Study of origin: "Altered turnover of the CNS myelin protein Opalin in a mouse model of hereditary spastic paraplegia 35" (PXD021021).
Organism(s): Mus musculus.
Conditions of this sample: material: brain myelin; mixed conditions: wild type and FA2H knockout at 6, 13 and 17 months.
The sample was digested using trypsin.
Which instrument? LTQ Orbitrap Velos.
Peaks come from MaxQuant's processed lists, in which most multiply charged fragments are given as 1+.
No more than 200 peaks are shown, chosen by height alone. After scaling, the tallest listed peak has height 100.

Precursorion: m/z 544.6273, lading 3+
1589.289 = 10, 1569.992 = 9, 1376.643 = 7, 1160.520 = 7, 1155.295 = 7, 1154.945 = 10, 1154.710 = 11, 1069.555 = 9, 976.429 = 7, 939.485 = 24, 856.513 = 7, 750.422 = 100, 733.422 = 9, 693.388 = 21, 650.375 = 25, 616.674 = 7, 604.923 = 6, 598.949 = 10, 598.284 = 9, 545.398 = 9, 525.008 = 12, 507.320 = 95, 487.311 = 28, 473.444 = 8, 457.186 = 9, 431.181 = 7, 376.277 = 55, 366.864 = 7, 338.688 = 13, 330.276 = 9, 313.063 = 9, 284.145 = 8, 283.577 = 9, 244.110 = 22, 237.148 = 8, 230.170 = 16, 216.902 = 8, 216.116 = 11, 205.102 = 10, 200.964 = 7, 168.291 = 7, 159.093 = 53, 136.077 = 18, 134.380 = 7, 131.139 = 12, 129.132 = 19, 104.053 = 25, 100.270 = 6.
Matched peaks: y1 at 376.28, y2 at 507.32, y4 at 750.42, b2 at 487.31, b3 at 650.38, b6 at 939.49, y3-NH3(2+) at 338.69, a1 at 330.28, internal GW-CO at 216.12, internal GW at 244.11, M immonium at 104.05, Y immonium at 136.08, W immonium at 159.09, cleaved tag at 230.17, reporter at 129.13, reporter at 131.14
Interpretation: K(tmt)EYTMGWMK(tmt)
Probability: 0.80
Also possible: (tmt)-KEYTMGWMK(tmt) (0.10)
Organism: Mus musculus